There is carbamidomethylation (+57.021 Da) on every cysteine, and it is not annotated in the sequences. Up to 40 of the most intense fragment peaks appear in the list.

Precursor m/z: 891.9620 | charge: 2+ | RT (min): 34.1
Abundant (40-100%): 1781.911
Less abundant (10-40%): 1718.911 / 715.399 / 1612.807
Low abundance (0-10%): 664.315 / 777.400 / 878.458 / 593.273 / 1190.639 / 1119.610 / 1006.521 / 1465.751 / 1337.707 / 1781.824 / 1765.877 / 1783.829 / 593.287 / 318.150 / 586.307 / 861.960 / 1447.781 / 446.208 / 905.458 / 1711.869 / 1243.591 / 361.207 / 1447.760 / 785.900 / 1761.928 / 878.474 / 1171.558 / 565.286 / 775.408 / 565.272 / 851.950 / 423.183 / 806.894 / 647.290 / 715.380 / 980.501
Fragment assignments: 361.207 = y3; 715.399 = y6; 878.458 = y7; 1006.521 = y8; 1119.610 = y9; 1190.639 = y10; 1337.707 = y11; 1465.751 = y12; 1612.807 = y13; 806.894 = y13^2; 1711.869 = y14; 318.150 = b3; 446.208 = b4; 593.273 = b5; 664.315 = b6; 777.400 = b7; 905.458 = b8; 1447.760 = y12-18; 647.290 = b6-17
Leading candidate: AVM[Oxidation]QFAIQYPEKVDK
ID confidence: 99%
PTMs: oxidation on M3
Chemical formula: C81H127N19O24S
Monoisotopic mass: 1781.9022 Da
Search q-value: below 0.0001
Neutral mass: 1781.909 Da

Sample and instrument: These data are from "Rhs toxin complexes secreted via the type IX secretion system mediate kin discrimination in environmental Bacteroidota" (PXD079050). Taxon: Chryseobacterium nematophagum. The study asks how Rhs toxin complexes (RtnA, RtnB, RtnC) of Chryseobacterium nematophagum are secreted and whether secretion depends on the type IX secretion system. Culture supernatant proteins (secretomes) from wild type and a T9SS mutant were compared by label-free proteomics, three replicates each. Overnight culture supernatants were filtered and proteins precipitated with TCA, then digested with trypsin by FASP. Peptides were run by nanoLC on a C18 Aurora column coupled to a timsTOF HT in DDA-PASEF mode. Sample details: material: culture supernatant (secreted proteins); time: overnight culture; extract: TCA precipitation. The peptides result from digestion with trypsin. The data come from timsTOF HT.